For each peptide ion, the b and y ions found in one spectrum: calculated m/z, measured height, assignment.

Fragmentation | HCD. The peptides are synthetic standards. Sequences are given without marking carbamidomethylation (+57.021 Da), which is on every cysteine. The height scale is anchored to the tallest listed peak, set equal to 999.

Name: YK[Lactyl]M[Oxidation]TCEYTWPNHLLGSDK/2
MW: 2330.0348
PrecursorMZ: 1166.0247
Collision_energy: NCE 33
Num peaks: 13
147.113 78 y1
262.140 95 y2
364.187 742 b2
406.193 364 y4
511.222 185 b3
519.277 337 y5
632.361 271 y6
769.420 200 y7
883.463 48 y8
980.516 999 y9
1267.643 156 y11
1430.706 113 y12
1559.749 58 y13

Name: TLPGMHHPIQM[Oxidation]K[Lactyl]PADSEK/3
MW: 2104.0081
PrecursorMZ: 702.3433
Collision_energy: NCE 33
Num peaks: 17
147.113 479 y1
215.139 384 b2
275.129 77 y5^2+
323.656 60 y6^2+
363.187 293 y3
369.213 53 b4
478.214 155 y4
646.304 999 y6
666.329 213 y11^2+
734.859 124 y12^2+
803.388 92 y13^2+
846.420 178 y7
897.419 289 y15^2+
945.945 859 y16^2+
993.456 137 y8
1121.514 105 y9
1331.651 360 y11

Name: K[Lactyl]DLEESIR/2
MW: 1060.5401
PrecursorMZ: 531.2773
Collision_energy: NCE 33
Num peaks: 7
175.119 999 y1
288.203 152 y2
375.235 191 y3
444.221 77 b7^2+
504.278 66 y4
633.320 250 y5
746.404 167 y6

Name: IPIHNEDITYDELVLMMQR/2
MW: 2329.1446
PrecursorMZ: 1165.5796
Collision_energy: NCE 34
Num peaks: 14
175.119 999 y1
211.144 393 b2
461.287 296 b4
565.258 323 y4
678.343 466 y5
777.411 371 y6
819.400 578 b7
1003.969 557 y16^2+
1019.538 783 y8
1134.565 566 y9
1297.628 550 y10
1398.676 983 y11
1626.787 494 y13
1869.872 521 y15

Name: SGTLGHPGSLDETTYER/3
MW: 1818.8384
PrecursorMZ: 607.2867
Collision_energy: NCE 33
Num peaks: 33
145.061 197 b2
175.119 365 y1
246.108 267 b3
284.640 38 y4^2+
304.162 155 y2
335.164 15 y5^2+
354.177 17 b8^2+
359.193 13 b4
467.225 495 y3
553.273 179 b6
568.273 780 y4
576.270 23 b12^2+
634.294 333 y11^2+
650.326 23 b7
669.320 764 y5
702.823 50 y12^2+
707.347 63 b8
731.334 125 y13^2+
787.876 161 y14^2+
794.379 103 b9
798.363 465 y6
838.400 81 y15^2+
866.910 82 y16^2+
907.463 62 b10
913.390 563 y7
1022.490 155 b11
1026.474 82 y8
1113.506 105 y9
1151.533 83 b12
1170.527 173 y10
1252.580 18 b13
1267.580 999 y11
1461.661 18 y13

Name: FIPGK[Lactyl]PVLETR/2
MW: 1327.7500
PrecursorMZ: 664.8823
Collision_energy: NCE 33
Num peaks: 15
175.119 36 y1
261.160 40 b2
276.167 155 y2
357.711 35 y6^2+
358.213 9 b3
405.209 27 y3
457.769 83 y7^2+
518.293 41 y4
534.806 599 y9^2+
615.350 7 b5
617.362 39 y5
714.414 999 y6
914.531 61 y7
971.552 237 y8
1068.605 629 y9

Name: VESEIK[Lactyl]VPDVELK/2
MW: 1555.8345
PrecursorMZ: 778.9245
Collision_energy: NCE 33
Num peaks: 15
147.113 179 y1
229.118 339 b2
260.197 151 y2
316.150 68 b3
389.239 98 y3
429.234 80 b7^2+
445.193 126 b4
488.308 173 y4
603.335 100 y5
700.388 999 y6
799.456 439 y7
857.461 133 b7
999.572 501 y8
1112.656 215 y9
1328.731 124 y11

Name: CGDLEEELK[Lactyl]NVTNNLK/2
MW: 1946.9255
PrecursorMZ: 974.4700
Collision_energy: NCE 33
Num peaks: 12
147.113 406 y1
260.197 214 y2
374.240 168 y3
488.283 304 y4
589.330 838 y5
688.399 299 y6
802.442 999 y7
1002.558 598 y8
1115.642 502 y9
1244.684 363 y10
1373.727 471 y11
1502.770 248 y12

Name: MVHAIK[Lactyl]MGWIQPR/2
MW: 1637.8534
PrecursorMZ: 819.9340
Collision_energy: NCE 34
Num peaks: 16
175.119 999 y1
272.172 130 y2
368.175 378 b3
400.230 38 y3
439.212 251 b4
513.314 48 y4
552.296 63 b5
699.394 38 y5
704.880 109 y11^2+
756.415 230 y6
887.456 307 y7
940.474 43 b8
1087.572 385 y8
1200.656 339 y9
1271.693 431 y10
1408.752 59 y11

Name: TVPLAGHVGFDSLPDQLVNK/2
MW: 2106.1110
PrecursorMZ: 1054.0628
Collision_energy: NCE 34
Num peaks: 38
147.113 169 y1
201.123 229 b2
261.156 872 y2
298.176 110 b3
360.224 394 y3
411.260 34 b4
473.308 260 y4
482.297 35 b5
539.319 45 b6
547.785 33 b11^2+
601.367 263 y5
676.378 351 b7
716.378 52 y13^2+
716.394 52 y6
775.446 264 b8
784.907 101 y14^2+
813.446 999 y7
832.468 85 b9
848.936 54 y16^2+
874.454 39 b17^2+
926.531 83 y8
954.005 459 y18^2+
979.536 90 b10
1013.563 247 y9
1094.563 853 b11
1128.589 127 y10
1181.595 147 b12
1275.658 89 y11
1294.679 370 b13
1332.679 560 y12
1431.748 245 y13
1506.759 100 b15
1568.807 78 y14
1625.828 166 y15
1634.817 91 b16
1696.865 73 y16
1747.901 41 b17
1907.002 49 y18

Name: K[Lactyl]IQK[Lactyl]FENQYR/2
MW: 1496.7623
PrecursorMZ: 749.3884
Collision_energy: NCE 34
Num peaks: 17
175.119 194 y1
314.207 249 b2
338.182 94 y2
395.229 6 b5^2+
428.701 9 y6^2+
442.266 193 b3
466.241 66 y3
528.759 10 y7^2+
580.284 247 y4
592.788 13 y8^2+
642.382 53 b4
709.326 278 y5
789.451 8 b5
856.395 652 y6
1056.511 579 y7
1184.569 999 y8
1297.654 192 y9

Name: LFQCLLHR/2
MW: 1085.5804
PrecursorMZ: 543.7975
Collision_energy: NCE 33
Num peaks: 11
175.119 808 y1
261.160 226 b2
312.178 327 y2
389.218 58 b3
413.721 149 y6^2+
425.262 261 y3
487.255 300 y7^2+
538.346 234 y4
698.377 780 y5
826.435 999 y6
973.504 236 y7

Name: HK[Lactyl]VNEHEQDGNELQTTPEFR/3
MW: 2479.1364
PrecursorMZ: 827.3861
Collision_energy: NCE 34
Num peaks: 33
175.119 505 y1
274.645 51 y4^2+
322.187 512 y2
338.182 827 b2
409.201 319 b6^2+
437.251 88 b3
473.723 340 b7^2+
537.752 241 b8^2+
548.283 782 y4
551.294 78 b4
595.265 412 b9^2+
623.776 152 b10^2+
649.330 332 y5
680.336 428 b5
680.797 432 b11^2+
745.319 715 b12^2+
750.378 922 y6
801.861 151 b13^2+
817.395 270 b6
865.890 116 b14^2+
878.437 999 y7
946.438 206 b7
991.521 652 y8
1071.988 77 y18^2+
1074.496 64 b8
1120.563 248 y9
1172.046 65 y19^2+
1189.523 60 b9
1234.606 93 y10
1291.628 347 y11
1406.655 186 y12
1489.630 73 b12
1534.713 183 y13